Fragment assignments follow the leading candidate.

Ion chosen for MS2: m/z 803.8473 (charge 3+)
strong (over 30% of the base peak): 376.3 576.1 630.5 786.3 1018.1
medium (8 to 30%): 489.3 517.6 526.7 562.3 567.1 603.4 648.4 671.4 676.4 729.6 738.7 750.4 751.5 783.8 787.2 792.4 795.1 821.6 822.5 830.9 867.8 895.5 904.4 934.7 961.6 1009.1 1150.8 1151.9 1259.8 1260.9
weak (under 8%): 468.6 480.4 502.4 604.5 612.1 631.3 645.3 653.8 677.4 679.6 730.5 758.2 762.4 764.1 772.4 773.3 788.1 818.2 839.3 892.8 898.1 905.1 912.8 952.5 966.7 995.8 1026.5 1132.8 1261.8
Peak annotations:
376.3 → y1
489.3 → y2
603.4 → y3
750.4 → y4
934.7 → y6
1259.8 → y9
630.5 → y9^2
526.7 → b8^2
1150.8 → b9
576.1 → b9^2
738.7 → b12^2
795.1 → b13^2
830.9 → b14^2
904.4 → b15^2
961.6 → b16^2
1018.1 → b17^2
1132.8 → b9-H2O
567.1 → b9-H2O^2
729.6 → b12-H2O^2
786.3 → b13-H2O^2
821.6 → y5 or y13^2
604.5 → y3 isotope
Peptide candidates:
* K[TMT6plex]VTIPGILVPDLIAFNLK[TMT6plex] (prob. 90%)
Elemental formula: C110[13C]8H199N23[15N]2O27 | Precursor mass error: +1.0 ppm | Explained intensity: 59% | Species: Homo sapiens | Precursor neutral mass: 2408.520 Da

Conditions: The sample is from Homo sapiens. Sample conditions: strain: SH-SY5Y; material: cell lysate; extract: streptavidin enrichment of probe-labelled proteins. Peptides were generated by digestion with trypsin. Data were collected with CID fragmentation on Orbitrap Fusion Lumos. MS2 resolution: low (0.5 m/z tolerance).